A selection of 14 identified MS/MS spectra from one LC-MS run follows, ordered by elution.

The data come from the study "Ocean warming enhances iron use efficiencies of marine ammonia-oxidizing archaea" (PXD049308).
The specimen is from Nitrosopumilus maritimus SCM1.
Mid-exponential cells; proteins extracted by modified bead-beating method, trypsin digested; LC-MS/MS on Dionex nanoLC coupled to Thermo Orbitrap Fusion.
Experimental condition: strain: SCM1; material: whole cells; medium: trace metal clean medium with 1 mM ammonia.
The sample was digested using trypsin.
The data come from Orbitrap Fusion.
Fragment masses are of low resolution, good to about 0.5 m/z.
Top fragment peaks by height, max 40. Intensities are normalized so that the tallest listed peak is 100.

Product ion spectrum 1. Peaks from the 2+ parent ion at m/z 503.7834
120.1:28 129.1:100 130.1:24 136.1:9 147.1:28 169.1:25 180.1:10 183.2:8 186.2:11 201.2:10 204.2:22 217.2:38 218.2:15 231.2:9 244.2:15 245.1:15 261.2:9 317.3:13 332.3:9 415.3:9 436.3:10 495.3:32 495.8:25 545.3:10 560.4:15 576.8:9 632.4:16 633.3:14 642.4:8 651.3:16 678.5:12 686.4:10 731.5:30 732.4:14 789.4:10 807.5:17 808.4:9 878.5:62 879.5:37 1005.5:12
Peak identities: 120.1 immonium F; 129.1 y1-H2O+; 147.1 y1+; 183.2 b2-NH3+; 201.2 y2-NH3+; 218.2 y2+; 436.3 y4+; 642.4 b6+; 678.5 y6+; 789.4 b7+; 807.5 y7+; 808.4 y7+ M+1; 878.5 y8+; 879.5 y8+ M+1
Candidates:
* KAELEAFAK: 0.99
Theoretical neutral mass: 1005.5495 Da
Source protein: Type 2 DNA topoisomerase 6 subunit A (top6A, A9A3P1)
Order not shown by the fragments: L4-E5

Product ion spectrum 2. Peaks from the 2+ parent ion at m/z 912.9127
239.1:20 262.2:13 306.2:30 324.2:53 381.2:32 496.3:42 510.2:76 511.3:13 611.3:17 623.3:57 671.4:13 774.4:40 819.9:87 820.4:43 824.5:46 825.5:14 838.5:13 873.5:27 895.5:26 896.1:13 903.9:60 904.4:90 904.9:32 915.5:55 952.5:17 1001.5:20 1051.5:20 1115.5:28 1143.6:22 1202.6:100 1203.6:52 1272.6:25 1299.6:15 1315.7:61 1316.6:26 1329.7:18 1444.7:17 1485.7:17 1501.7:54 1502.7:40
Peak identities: 262.2 y2+; 306.2 b3-H2O+; 324.2 b3+; 381.2 b4+; 496.3 y4+; 510.2 b5+; 511.3 b5+ M+1; 611.3 y5+; 623.3 b6+; 774.4 y6+; 819.9 y14++; 824.5 b8+; 825.5 b8+ M+1; 873.5 y7+; 903.9 p-H2O++; 952.5 b9+; 1001.5 y8+; 1051.5 b10+; 1115.5 y9+; 1202.6 y10+; 1203.6 y10+ M+1; 1315.7 y11+; 1316.6 y11+ M+1; 1329.7 b12+; 1444.7 y12+; 1501.7 y13+; 1502.7 y13+ M+1
Candidates:
* ADHGEISNQVYDAYSR: 0.99
Theoretical neutral mass: 1823.8075 Da
Source protein: A-type ATP synthase subunit B (atpB, A9A2Q9)
Order not shown by the fragments: A1-D2, A13-Y14, S15-R16

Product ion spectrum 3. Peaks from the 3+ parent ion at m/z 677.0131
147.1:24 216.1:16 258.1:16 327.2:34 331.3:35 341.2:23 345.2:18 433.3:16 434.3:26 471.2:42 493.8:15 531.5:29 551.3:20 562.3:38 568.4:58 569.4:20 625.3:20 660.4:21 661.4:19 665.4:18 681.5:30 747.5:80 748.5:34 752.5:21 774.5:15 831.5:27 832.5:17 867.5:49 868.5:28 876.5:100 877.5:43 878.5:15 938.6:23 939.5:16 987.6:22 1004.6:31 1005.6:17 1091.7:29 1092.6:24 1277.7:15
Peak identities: 147.1 y1+; 331.3 y3+; 341.2 b6++; 434.3 b8++; 493.8 y9-H2O++; 531.5 y5+; 551.3 b5-NH3+; 568.4 b5+; 569.4 b5+ M+1; 660.4 y6+; 681.5 b6+; 747.5 y7+; 748.5 y7+ M+1; 752.5 b7+; 867.5 b8+; 868.5 b8+ M+1; 876.5 y8+; 877.5 y8+ M+1; 938.6 b9+; 939.5 b9+ M+1; 987.6 y9-NH3+; 1004.6 y9+; 1005.6 y9+ M+1; 1091.7 y10+; 1092.6 y10+ M+1; 1277.7 y12+
Candidates:
* KNPNNIADASQESESIAIK: 0.99
Theoretical neutral mass: 2028.0124 Da
Source protein: Uncharacterized protein (Nmar_1599, A9A617)
Order not shown by the fragments: K1-N5, S15-I16, A17-I18

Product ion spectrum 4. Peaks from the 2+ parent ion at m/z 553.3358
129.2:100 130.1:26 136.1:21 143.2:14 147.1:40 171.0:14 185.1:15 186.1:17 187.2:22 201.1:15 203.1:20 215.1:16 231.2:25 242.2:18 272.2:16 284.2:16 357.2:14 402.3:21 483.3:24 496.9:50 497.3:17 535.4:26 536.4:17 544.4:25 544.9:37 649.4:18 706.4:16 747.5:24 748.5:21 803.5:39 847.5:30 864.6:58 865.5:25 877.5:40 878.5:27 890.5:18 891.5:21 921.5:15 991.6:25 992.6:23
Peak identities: 129.2 y1-H2O+; 147.1 y1+; 242.2 b2+; 496.9 y8++; 544.4 p-H2O++; 864.6 y7+; 865.5 y7+ M+1
Candidates:
* IKQDTLFLK: 0.90
Theoretical neutral mass: 1104.6543 Da
Source protein: prephenate dehydratase (Nmar_1567, A9A5Y5)
Order not shown by the fragments: Q3-L8

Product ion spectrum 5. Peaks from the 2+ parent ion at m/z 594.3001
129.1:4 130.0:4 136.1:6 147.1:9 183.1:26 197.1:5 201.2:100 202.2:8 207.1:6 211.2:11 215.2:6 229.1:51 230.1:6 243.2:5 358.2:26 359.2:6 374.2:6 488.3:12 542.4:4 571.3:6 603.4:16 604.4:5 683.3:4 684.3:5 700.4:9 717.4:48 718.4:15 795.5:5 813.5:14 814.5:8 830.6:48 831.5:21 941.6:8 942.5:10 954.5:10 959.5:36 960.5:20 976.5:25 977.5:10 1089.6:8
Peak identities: 129.1 y1-H2O+; 147.1 y1+; 201.2 a2+; 211.2 b2-H2O+; 229.1 b2+; 243.2 y2-NH3+; 358.2 b3+; 374.2 y3+; 488.3 y4+; 603.4 y5+; 604.4 y5+ M+1; 683.3 b6-NH3+; 700.4 b6+; 717.4 y6+; 718.4 y6+ M+1; 813.5 y7-NH3+; 830.6 y7+; 831.5 y7+ M+1; 941.6 y8-H2O+; 942.5 y8-NH3+; 959.5 y8+; 960.5 y8+ M+1
Candidates:
* DLELNDNNLK: 0.99
Theoretical neutral mass: 1186.5830 Da
Source protein: Iron-sulfur cluster carrier protein (Nmar_1234, A9A1F1)
Order not shown by the fragments: D1-L2, N8-L9

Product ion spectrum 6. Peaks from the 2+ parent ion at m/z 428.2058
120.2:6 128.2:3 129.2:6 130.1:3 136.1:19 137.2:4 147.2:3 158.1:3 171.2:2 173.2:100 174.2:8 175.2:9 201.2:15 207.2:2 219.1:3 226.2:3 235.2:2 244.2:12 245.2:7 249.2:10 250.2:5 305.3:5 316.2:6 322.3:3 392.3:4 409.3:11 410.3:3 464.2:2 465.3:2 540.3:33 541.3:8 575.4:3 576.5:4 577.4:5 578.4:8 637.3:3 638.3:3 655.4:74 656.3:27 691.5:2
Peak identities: 120.2 immonium F; 158.1 y1-NH3+; 173.2 a2+; 175.2 y1+; 201.2 b2+; 305.3 y2-NH3+; 316.2 b3+; 322.3 y2+; 392.3 y3-NH3+; 409.3 y3+; 410.3 y3+ M+1; 540.3 y4+; 541.3 y4+ M+1; 637.3 y5-H2O+; 638.3 y5-NH3+; 655.4 y5+; 656.3 y5+ M+1
Candidates:
* SLDMSFR: 0.99
Theoretical neutral mass: 854.3956 Da
Source protein: ABC transporter related (Nmar_0295, A9A407)
Order not shown by the fragments: S1-L2

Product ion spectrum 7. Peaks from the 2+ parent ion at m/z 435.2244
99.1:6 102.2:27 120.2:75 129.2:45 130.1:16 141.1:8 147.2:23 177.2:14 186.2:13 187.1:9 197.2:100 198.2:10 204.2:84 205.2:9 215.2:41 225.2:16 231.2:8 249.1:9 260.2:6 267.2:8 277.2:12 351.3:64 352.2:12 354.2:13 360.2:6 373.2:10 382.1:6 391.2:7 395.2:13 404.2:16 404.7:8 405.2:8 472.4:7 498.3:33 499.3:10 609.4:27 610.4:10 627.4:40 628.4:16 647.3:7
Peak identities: 102.2 a1+; 120.2 immonium F; 129.2 y1-H2O+; 147.2 y1+; 186.2 y2-H2O+; 204.2 y2+; 215.2 a2+; 225.2 b2-H2O+; 351.3 y3+; 352.2 y3+ M+1; 354.2 b3-H2O+; 498.3 y4+; 499.3 y4+ M+1; 609.4 y5-H2O+; 627.4 y5+; 628.4 y5+ M+1
Candidates:
* EIEFFGK: 0.99
Theoretical neutral mass: 868.4331 Da
Source protein: Geranylgeranyl reductase (Nmar_0631, A9A398)
Order not shown by the fragments: E1-I2

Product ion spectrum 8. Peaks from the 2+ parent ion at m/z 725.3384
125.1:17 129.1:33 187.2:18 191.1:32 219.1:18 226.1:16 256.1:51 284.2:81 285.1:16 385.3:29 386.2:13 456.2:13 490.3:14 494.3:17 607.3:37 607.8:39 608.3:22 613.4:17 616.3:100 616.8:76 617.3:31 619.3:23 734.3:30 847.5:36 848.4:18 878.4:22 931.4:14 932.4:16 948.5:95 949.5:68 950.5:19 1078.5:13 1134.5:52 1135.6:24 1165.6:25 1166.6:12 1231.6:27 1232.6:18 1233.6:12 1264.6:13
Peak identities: 191.1 a2+; 219.1 b2+; 490.3 y4+; 616.3 y10++; 619.3 y5+; 734.3 y6+; 847.5 y7+; 848.4 y7+ M+1; 931.4 y8-NH3+; 948.5 y8+; 949.5 y8+ M+1; 1134.5 y9+; 1135.6 y9+ M+1; 1231.6 y10+; 1232.6 y10+ M+1
Candidates:
* FAPWTLDENNKD: 0.99
Theoretical neutral mass: 1448.6572 Da
Source protein: SNARE associated Golgi protein (Nmar_1058, A9A4H6)
Order not shown by the fragments: F1-A2, N9-D12

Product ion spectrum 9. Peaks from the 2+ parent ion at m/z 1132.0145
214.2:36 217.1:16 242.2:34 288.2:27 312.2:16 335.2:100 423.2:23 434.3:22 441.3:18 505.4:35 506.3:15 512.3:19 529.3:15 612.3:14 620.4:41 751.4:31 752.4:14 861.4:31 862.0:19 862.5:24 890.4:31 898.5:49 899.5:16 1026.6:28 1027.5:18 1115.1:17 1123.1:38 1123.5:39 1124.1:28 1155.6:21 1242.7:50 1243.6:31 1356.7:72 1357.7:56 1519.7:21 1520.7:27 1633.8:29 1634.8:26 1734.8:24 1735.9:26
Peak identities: 214.2 a2+; 242.2 b2+; 312.2 b3-NH3+; 335.2 y3+; 434.3 y4+; 441.3 b4-NH3+; 505.4 y5+; 506.3 y5+ M+1; 512.3 b5-NH3+; 529.3 b5+; 612.3 b6-H2O+; 620.4 y6+; 751.4 y7+; 752.4 y7+ M+1; 890.4 b8-NH3+; 898.5 y8+; 899.5 y8+ M+1; 1026.6 y9+; 1027.5 y9+ M+1; 1123.1 p-H2O++; 1155.6 y10+; 1242.7 y11+; 1243.6 y11+ M+1; 1356.7 y12+; 1357.7 y12+ M+1; 1519.7 y13+; 1633.8 y14+; 1634.8 y14+ M+1; 1734.8 y15+; 1735.9 y15+ M+1
Candidates:
* QLSEATNYNSEQFMDAVSTK: 0.99
Theoretical neutral mass: 2262.0110 Da
Source protein: Carbamoyl phosphate synthase small chain (carA, A9A4K4)
Order not shown by the fragments: Q1-L2, S3-A5, S18-K20

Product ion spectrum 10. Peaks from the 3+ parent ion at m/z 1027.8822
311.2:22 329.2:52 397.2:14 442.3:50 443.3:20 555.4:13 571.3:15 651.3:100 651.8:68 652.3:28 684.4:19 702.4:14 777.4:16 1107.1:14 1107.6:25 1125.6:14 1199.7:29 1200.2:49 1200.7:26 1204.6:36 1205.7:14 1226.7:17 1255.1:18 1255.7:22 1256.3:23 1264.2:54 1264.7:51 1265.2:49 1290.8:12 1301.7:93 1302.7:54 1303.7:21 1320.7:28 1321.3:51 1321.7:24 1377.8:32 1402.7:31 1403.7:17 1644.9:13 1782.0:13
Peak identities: 311.2 b3-H2O+; 329.2 b3+; 442.3 b4+; 443.3 b4+ M+1; 555.4 b5+; 651.3 y12++; 684.4 b6+; 1107.1 y21++; 1107.6 y10+; 1199.7 y23++; 1204.6 y11+; 1205.7 y11+ M+1; 1255.1 y24-H2O++; 1264.2 y24++; 1301.7 y12+; 1302.7 y12+ M+1; 1320.7 y25++; 1402.7 y13+; 1403.7 y13+ M+1; 1644.9 y15+
Candidates:
* LSQLIEGQGANVVKLETPPGQNATFDQVK: 0.90
Theoretical neutral mass: 3080.6142 Da
Source protein: Serine--pyruvate transaminase (Nmar_1731, A9A2V0)
Order not shown by the fragments: L1-Q3, G7-Q8, G9-K14, L15-E16, G20-K29

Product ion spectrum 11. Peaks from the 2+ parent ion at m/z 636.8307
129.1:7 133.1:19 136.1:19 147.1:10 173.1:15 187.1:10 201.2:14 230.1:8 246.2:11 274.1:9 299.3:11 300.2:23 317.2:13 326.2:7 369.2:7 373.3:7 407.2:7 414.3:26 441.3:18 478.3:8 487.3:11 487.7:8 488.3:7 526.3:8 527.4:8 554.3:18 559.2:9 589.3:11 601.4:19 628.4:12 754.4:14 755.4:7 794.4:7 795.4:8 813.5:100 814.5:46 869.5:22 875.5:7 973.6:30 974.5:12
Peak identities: 129.1 y1-H2O+; 147.1 y1+; 187.1 b2+; 300.2 b3+; 373.3 y3+; 407.2 y7++; 478.3 y8-H2O++; 487.3 y8++; 488.3 y4+; 601.4 y5+; 795.4 y7-H2O+; 813.5 y7+; 814.5 y7+ M+1; 973.6 y8+; 974.5 y8+ M+1
Candidates:
* ADLC[+57.0215]PDLDIIK: 0.99
Theoretical neutral mass: 1271.6431 Da
Source protein: GTP-binding protein HSR1-related (Nmar_1534, A9A4X6)
Order not shown by the fragments: A1-D2, P5-D6

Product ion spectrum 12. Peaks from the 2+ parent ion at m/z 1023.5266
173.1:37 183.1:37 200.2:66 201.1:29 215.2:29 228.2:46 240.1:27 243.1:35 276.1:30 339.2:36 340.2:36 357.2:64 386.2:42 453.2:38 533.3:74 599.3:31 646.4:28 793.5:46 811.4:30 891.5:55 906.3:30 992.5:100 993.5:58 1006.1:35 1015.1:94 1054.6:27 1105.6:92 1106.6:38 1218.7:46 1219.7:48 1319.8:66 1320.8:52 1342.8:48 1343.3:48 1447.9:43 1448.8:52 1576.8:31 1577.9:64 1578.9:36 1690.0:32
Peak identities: 200.2 a2+; 228.2 b2+; 339.2 b3-H2O+; 340.2 b3-NH3+; 357.2 b3+; 453.2 b4-NH3+; 533.3 y4+; 599.3 b5+; 646.4 y5+; 811.4 b7-NH3+; 891.5 y7+; 992.5 y8+; 993.5 y8+ M+1; 1054.6 b9+; 1105.6 y9+; 1106.6 y9+ M+1; 1218.7 y10+; 1319.8 y11+; 1320.8 y11+ M+1; 1447.9 y12+; 1576.8 y13+; 1690.0 y14+
Candidates:
* QVEIEQTLLTNMIEEQK: 0.98
Theoretical neutral mass: 2045.0351 Da
Source protein: Chromosome segregation ATPase-like protein (Nmar_0754, A9A4G1)
Order not shown by the fragments: Q1-V2, N11-M12, E14-K17

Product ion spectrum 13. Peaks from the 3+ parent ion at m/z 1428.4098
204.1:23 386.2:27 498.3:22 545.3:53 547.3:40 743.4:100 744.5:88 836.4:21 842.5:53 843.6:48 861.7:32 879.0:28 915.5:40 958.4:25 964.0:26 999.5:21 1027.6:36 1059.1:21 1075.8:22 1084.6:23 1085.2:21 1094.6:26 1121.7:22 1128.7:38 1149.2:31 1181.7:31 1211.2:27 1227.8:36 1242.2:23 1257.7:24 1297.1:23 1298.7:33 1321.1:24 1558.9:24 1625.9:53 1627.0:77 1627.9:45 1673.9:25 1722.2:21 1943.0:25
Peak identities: 204.1 y2+; 545.3 y5+; 743.4 y7+; 836.4 b17++; 842.5 y8+; 915.5 b19++; 1027.6 y10+; 1084.6 b23-H2O++ or b11-H2O+; 1085.2 y22++; 1128.7 y11+; 1227.8 y12+ or y25++; 1298.7 y13+; 1321.1 b28-H2O++ or b28-NH3++; 1558.9 b16+; 1625.9 y16+; 1943.0 b20+
Candidates:
* KPGVC[+57.0215]FATSGPGATNILTGIATAQADSAPMVAVTGQVPTPMIGK: 0.90
Theoretical neutral mass: 4282.1800 Da
Order not shown by the fragments: K1-I16, T18-G19, A21-T22, A23-A28, P29-V31, A32-V33, G35-Q36, P38-T39, P40-I42, G43-K44

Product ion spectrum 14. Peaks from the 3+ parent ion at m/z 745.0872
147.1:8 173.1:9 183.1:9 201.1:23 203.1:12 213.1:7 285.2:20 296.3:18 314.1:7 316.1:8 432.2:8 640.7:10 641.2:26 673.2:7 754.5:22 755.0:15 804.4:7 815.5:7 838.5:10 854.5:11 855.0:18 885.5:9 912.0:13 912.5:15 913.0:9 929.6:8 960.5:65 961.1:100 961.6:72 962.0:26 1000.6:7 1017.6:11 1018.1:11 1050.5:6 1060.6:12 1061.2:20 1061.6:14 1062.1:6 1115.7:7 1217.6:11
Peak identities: 147.1 y1+; 173.1 a2+; 183.1 b2-H2O+; 201.1 b2+; 296.3 b3-H2O+; 314.1 b3+; 754.5 y13++; 804.4 y14++; 854.5 y15++; 912.0 y16++ or b17-H2O++; 960.5 y17++; 1050.5 y9-H2O+; 1060.6 y19++
Candidates:
* ISLPDTVGILRPIGMYNFVK: 0.90
Theoretical neutral mass: 2232.2340 Da
Source protein: Pyruvate carboxyltransferase (Nmar_1293, A9A1L0)
Order not shown by the fragments: P4-D5, G8-V19